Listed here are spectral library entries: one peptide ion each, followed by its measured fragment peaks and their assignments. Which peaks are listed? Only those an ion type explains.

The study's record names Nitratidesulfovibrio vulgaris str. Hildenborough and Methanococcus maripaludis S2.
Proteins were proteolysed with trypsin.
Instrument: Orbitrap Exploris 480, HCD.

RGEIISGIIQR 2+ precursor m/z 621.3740
- 101.071		3.6 "immonium Q"
- 112.087		6.2 "immonium R-NH3"
- 157.109		7.6 "y1-H2O"
- 158.093		3.8 "y1-NH3"
- 175.120		36.8 "y1"
- 201.124		5.1 "internal-IS"
- 286.152		10.0 "y2-NH3"
- 300.158		3.4 "internal-GEI"
- 343.172		8.5 "b3"
- 399.238		4.9 "y3-NH3"
- 569.344		4.1 "b5"
- 612.861		100.0 "p-NH3++"
- 673.407		7.9 "y6"
- 713.398		12.2 "b7"
- 786.486		7.6 "y7"
- 798.488		7.8 "a8"
- 826.484		22.6 "b8"
- 899.576		12.1 "y8"
- 911.578		8.3 "a9"
- 939.567		19.8 "b9"
- 1085.646		19.2 "y10"
Chance of being right: 99%